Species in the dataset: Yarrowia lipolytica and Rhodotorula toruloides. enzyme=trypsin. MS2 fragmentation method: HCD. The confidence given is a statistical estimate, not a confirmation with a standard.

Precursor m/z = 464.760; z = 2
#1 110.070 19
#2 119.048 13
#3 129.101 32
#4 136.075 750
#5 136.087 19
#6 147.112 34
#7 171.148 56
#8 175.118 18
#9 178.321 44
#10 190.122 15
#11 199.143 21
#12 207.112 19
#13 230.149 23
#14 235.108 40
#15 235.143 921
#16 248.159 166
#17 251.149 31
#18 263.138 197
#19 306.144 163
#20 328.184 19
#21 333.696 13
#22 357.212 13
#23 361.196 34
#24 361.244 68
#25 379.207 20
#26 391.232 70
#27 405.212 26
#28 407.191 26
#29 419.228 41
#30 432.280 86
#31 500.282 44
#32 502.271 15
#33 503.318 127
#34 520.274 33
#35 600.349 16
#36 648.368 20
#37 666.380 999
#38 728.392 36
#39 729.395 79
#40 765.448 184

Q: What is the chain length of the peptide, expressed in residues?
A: Number of residues: 8.

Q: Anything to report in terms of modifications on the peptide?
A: Nope.

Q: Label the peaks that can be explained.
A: y1-H2O = 129.101, Y immonium = 136.075, y1 = 147.112, int. YA-CO = 207.112, y2-H2O = 230.149, int. YA = 235.108, a2 = 235.143, y2 = 248.159, b2 = 263.138, int. YAA = 306.144, y6(2+) = 333.696, int. AAIT = 357.212, y3 = 361.244, int. VYAA = 405.212, int. YAAI = 419.228, y4 = 432.280, y5 = 503.318, y6-H2O = 648.368, y6 = 666.380, y7 = 765.448

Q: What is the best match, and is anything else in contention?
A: YVYAAITK - confident

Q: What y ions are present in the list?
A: y1, y2, y3, y4, y5, y6 and y7.

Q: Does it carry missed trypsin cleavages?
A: Zero missed sites.

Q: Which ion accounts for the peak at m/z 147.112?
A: The signal at m/z 147.112 corresponds to y1, namely the last residue (K), charge 1+.

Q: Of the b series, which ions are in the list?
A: b2.